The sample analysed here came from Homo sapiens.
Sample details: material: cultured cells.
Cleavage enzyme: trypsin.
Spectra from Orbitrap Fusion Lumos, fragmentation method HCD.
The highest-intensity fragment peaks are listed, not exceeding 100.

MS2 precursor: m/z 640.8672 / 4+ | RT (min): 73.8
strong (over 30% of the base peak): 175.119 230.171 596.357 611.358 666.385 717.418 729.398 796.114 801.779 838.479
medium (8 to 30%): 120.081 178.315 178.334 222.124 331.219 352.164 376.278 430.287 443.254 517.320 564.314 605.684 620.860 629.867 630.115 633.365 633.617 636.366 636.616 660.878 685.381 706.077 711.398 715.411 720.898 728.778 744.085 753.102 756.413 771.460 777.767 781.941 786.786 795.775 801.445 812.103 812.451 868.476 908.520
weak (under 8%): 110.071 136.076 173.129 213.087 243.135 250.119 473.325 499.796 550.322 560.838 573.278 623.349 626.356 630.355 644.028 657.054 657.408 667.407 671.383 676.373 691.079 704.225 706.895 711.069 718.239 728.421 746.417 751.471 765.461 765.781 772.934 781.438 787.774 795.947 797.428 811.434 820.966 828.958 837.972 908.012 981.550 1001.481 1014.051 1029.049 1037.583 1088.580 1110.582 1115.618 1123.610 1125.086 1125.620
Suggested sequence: [TMT6plex]-TVSPDRLELEAAQK[TMT6plex]FLER
Chance of being right: 0.99
Modifications: a TMT 6/10/11-plex tag on the N-terminus and a TMT 6/10/11-plex tag on K14
Chemical formula: C108[13C]8H192N28[15N]2O34
Precursor error: -1.1 ppm
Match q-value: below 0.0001
Species: Homo sapiens
Observed mass: 2559.440 Da
Explained peaks: 175.119 y1 +R | 564.314 y4 +FLE | 560.838 y7^2+ +AQK[TMT6plex] | 596.357 y8^2+ +A | 660.878 y9^2+ +E | 717.418 y10^2+ +L | 781.941 y11^2+ +E | 838.479 y12^2+ +L | 611.358 y13^3+ +R | 711.069 y16^3+ +SPD | 1115.618 y17^2+ +V | 744.085 y17^3+ | 331.219 b1 +[TMT6plex]-T | 430.287 b2 +V | 517.320 b3 +S | 729.398 b5 +PD | 443.254 b6^2+ +R | 499.796 b7^2+ +L | 620.860 b9^2+ +EL | 685.381 b10^2+ +E | 720.898 b11^2+ +A | 756.413 b12^2+ +A | 666.385 b14^3+ +QK[TMT6plex] | 715.411 b15^3+ +F | 753.102 b16^3+ +L | 796.114 b17^3+ +E | 772.934 y11-18^2+ | 908.012 y13-17^2+ | 1014.051 y15-17^2+ | 868.476 b6-17 | 981.550 b7-17 | 676.373 b10-18^2+ | 811.434 b13-18^2+ | 636.366 p-18^4+ | 636.616 p-17^4+ | 213.087 PD internal | 243.135 LE internal | 120.081 immonium F | 230.171 intact tag | 711.398 y16^3+ iso1 | 908.520 y13-17^2+ iso1